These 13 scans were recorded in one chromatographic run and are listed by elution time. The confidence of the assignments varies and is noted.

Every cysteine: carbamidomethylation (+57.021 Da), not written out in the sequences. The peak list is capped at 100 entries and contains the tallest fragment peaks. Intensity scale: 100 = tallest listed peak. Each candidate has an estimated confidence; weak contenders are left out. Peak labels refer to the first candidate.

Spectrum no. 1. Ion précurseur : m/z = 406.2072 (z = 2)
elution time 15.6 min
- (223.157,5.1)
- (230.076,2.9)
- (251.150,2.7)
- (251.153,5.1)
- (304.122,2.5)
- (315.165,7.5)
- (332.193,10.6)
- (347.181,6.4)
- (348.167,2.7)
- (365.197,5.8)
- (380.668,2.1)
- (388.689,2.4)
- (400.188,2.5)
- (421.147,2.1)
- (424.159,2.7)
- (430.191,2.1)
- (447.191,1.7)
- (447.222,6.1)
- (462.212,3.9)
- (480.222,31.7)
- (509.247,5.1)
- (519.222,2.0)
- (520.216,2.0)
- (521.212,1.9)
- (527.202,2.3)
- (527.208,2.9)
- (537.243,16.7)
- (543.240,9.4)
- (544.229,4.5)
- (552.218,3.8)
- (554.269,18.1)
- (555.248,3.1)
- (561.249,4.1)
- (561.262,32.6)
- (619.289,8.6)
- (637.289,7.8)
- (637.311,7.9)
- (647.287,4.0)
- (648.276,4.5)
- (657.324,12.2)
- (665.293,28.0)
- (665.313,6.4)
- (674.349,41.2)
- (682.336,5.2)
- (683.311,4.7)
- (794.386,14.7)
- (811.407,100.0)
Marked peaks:
332.193 → y3 +GQK
447.222 → y4 +D
561.262 → y5 +N
674.349 → y6 +L
251.150 → b2 +HL
365.197 → b3 +N
480.222 → b4 +D
537.243 → b5 +G
665.293 → b6 +Q
315.165 → y3-NH3
430.191 → y4-NH3
544.229 → y5-NH3
657.324 → y6-NH3
347.181 → b3-H2O
348.167 → b3-NH3
462.212 → b4-H2O
520.216 → b5-NH3
647.287 → b6-H2O
648.276 → b6-NH3
223.157 → a2
509.247 → a5
637.311 → a6
811.407 → precursor
230.076 → internal ND
Best hit: HLNDGQK, 99%

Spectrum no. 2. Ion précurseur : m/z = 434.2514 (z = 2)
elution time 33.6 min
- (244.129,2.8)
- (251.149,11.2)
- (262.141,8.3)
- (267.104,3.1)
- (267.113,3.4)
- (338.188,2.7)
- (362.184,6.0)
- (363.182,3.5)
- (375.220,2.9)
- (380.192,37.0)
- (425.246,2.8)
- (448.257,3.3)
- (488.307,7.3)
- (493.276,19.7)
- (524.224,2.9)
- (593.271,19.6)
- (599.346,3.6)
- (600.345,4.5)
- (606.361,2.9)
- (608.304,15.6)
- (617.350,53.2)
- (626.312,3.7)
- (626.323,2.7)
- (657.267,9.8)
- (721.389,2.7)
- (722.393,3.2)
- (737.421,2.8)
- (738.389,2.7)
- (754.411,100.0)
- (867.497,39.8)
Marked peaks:
262.141 → y2 +DK
375.220 → y3 +L
488.307 → y4 +I
617.350 → y5 +E
754.411 → y6 +H
251.149 → b2 +LH
380.192 → b3 +E
493.276 → b4 +I
606.361 → b5 +L
721.389 → b6 +D
244.129 → y2-H2O
599.346 → y5-H2O
362.184 → b3-H2O
425.246 → precursor-H2O 2+
867.497 → precursor
Best hit: LHEILDK, 99%

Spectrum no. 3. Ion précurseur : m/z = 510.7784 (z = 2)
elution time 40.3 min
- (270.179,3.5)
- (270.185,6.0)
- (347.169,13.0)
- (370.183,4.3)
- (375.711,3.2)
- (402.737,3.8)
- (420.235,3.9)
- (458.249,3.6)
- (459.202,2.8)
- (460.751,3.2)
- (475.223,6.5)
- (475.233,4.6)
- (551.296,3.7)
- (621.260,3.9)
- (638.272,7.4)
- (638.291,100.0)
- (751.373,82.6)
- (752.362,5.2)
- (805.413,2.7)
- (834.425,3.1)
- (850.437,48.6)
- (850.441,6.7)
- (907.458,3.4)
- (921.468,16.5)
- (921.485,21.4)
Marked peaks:
347.169 → y3 +GDR
475.223 → y4 +Q
638.291 → y5 +Y
751.373 → y6 +I
850.441 → y7 +V
921.485 → y8 +A
270.179 → b3 +VAV
621.260 → y5-NH3
Best hit: VAVIYQGDR, 99%

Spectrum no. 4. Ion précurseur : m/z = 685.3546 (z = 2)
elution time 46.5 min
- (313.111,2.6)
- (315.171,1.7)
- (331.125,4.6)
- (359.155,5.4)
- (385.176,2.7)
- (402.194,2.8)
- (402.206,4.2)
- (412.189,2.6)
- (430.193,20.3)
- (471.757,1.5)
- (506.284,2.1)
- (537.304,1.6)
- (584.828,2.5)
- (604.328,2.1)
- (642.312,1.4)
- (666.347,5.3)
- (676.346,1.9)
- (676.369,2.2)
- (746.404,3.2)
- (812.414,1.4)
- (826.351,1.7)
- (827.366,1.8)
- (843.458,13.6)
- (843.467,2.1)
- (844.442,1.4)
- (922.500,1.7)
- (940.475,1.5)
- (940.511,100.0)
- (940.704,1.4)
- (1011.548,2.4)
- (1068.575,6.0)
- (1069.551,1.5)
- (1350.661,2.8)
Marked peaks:
604.328 → y6
746.404 → y8 +AA
843.458 → y9 +P
940.511 → y10 +P
1011.548 → y11 +A
1068.575 → y12 +G
359.155 → b4
430.193 → b5 +A
922.500 → y10-H2O
676.346 → precursor-H2O 2+
537.304 → internal PPAALS
Best hit: SDVGAPPAALSEAGK, 90%

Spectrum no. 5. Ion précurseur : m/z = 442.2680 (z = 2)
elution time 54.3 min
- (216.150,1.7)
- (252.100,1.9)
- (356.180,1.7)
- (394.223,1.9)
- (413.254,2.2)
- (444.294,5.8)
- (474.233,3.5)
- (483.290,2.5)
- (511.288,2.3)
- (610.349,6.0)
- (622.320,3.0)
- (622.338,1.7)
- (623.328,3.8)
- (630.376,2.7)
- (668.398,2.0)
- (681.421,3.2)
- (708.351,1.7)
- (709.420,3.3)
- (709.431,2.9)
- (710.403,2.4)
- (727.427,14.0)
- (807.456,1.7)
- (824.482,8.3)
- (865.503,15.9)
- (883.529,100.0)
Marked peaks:
444.294 → y4
630.376 → y5 +W
727.427 → y6 +P
511.288 → b4
610.349 → b5 +V
709.420 → b6 +V
710.403 → y6-NH3
681.421 → a6
883.529 → precursor
Best hit: RPWAVVR, 99%

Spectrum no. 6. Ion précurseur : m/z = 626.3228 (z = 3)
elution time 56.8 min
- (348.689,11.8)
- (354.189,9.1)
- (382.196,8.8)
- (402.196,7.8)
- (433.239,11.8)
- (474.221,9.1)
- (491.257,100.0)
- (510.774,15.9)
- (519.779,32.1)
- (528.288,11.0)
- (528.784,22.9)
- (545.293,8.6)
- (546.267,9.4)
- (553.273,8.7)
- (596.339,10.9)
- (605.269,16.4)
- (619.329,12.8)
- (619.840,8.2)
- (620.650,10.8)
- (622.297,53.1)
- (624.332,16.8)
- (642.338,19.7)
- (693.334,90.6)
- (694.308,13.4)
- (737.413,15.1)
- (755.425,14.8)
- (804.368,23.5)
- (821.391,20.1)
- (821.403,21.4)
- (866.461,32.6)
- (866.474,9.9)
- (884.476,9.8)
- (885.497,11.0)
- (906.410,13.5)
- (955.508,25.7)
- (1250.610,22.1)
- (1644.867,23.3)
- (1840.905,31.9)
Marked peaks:
491.257 → y5
622.297 → y6 +M
693.334 → y7 +A
821.391 → y8 +Q
642.338 → b6
755.425 → b7 +I
884.476 → b8 +E
955.508 → b9 +A
528.784 → b10 2+ +T
605.269 → y6-NH3
804.368 → y8-NH3
402.196 → y8-H2O 2+
624.332 → b6-H2O
737.413 → b7-H2O
866.461 → b8-H2O
519.779 → b10-H2O 2+
619.329 → b12-H2O 2+
620.650 → precursor-NH3 3+
Best hit: EVDKGIIEATQAMGASTR, 90%

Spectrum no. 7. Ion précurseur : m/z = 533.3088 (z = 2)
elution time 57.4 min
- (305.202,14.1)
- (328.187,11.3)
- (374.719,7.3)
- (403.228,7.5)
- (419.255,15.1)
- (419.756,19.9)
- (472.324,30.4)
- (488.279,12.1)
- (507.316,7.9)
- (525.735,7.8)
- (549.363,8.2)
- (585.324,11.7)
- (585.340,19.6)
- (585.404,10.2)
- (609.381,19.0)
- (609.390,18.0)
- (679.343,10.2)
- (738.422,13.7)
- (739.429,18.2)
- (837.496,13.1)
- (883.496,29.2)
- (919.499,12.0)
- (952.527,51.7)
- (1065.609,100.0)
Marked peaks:
472.324 → y4
609.381 → y5 +H
738.422 → y6 +E
837.496 → y7 +V
419.255 → y7 2+
952.527 → y8 +D
328.187 → b3 +LDV
1065.609 → precursor
Best hit: LDVEHALLR, 99%

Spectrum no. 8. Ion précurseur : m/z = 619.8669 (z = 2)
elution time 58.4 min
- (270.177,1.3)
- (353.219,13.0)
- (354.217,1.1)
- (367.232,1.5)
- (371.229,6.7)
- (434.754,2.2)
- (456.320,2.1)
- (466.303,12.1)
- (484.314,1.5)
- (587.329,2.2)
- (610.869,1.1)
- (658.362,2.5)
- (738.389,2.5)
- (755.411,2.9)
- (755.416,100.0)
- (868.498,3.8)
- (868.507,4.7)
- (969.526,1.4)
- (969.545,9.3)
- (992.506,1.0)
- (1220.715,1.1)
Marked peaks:
587.329 → y5
658.362 → y6 +A
755.416 → y7 +P
868.498 → y8 +I
434.754 → y8 2+
969.545 → y9 +T
270.177 → b3 +GVL
371.229 → b4 +T
484.314 → b5 +I
738.389 → y7-NH3
353.219 → b4-H2O
466.303 → b5-H2O
456.320 → a5
610.869 → precursor-H2O 2+
Best hit: GVLTIPANAVQR, 90%

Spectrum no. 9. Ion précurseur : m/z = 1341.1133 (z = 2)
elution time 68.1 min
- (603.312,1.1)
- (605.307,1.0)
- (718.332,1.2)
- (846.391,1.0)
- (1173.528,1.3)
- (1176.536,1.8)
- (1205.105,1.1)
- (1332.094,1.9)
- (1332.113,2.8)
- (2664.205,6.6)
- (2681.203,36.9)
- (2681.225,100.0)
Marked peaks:
603.312 → y5
718.332 → y6 +D
846.391 → y7 +Q
1173.528 → y10 +QQA
1176.536 → y20 2+
1332.113 → precursor-H2O 2+
2681.203 → precursor
Best hit: ETVDENLSESQLYQQAQDDLNNK, 60%

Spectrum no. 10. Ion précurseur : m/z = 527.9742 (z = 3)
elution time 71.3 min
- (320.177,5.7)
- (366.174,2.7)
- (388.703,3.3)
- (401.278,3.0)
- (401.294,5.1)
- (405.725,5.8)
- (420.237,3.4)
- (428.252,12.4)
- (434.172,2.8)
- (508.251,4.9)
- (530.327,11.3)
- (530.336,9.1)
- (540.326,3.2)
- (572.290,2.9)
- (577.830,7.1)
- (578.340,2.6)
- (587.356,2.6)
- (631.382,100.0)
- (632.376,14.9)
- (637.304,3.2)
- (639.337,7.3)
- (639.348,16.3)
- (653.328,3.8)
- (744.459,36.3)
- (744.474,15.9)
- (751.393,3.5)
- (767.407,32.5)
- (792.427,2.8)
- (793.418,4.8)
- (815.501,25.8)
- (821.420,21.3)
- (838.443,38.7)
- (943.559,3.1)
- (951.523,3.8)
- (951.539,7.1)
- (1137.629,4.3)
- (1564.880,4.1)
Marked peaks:
401.294 → y3 +LLR
530.327 → y4 +E
631.382 → y5 +T
744.459 → y6 +I
815.501 → y7 +A
943.559 → y8 +Q
577.830 → y10 2+ +PN
428.252 → b4
639.348 → b6 +PN
320.177 → b6 2+
767.407 → b7 +Q
838.443 → b8 +A
951.523 → b9 +I
1137.629 → y10-NH3
821.420 → b8-NH3
639.337 → b12-NH3 2+
Best hit: GKLEPNQAITELLR, 99%

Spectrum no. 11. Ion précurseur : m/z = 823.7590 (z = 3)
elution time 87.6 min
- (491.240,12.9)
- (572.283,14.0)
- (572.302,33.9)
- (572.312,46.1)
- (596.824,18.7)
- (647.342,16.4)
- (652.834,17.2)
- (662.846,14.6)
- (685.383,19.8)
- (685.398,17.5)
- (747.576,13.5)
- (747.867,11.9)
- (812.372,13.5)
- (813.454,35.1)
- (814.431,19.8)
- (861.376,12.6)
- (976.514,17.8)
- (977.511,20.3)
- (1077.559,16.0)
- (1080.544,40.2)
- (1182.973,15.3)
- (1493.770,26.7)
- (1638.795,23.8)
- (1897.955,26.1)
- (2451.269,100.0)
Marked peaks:
572.302 → y6
685.383 → y7 +I
813.454 → y8 +Q
976.514 → y9 +Y
1077.559 → y10 +T
596.824 → b11 2+
1493.770 → b14 +EAT
1897.955 → b17 +YQI
652.834 → b12-NH3 2+
1638.795 → b15-H2O
977.511 → y9 M+1
Best hit: GLGHFWPANVIEATYQIPGEAAK, 90%

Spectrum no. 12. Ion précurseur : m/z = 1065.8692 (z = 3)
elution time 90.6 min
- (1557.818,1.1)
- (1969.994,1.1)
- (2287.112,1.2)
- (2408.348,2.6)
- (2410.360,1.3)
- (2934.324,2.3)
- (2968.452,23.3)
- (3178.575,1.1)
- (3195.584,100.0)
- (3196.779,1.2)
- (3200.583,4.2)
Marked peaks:
1557.818 → y16
1969.994 → y19 +QFH
2287.112 → y21 +MW
2968.452 → y27
3195.584 → precursor
Best hit: AGVPVQDIEMWQFHPTGIAGAGVLVTEGCR, 60%

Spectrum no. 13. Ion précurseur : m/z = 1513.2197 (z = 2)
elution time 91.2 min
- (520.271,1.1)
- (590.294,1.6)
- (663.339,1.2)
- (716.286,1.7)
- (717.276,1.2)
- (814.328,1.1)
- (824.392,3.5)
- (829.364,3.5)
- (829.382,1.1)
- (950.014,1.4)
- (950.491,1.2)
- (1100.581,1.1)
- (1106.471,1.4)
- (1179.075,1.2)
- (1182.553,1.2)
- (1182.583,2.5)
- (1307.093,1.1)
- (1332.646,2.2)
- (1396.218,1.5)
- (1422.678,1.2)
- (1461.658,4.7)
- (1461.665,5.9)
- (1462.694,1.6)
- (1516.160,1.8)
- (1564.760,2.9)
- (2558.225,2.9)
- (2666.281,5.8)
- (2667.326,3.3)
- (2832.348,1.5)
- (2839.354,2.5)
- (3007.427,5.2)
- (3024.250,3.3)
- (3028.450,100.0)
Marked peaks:
590.294 → y6
824.392 → y8 +YA
1182.583 → y12
1564.760 → y16
2667.326 → y26
2839.354 → y28 +GD
716.286 → b8
829.364 → b9 +L
1106.471 → b11 +YN
1332.646 → b13 +LL
1461.665 → b14 +E
Best hit: SVGDGQGDLYNLLEPAVDGSTIYAASAEGR, 90%

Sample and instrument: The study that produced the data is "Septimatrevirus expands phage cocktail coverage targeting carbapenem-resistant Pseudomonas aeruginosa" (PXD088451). Proteins were subjected to digestion with trypsin. Instrument used: timsTOF HT.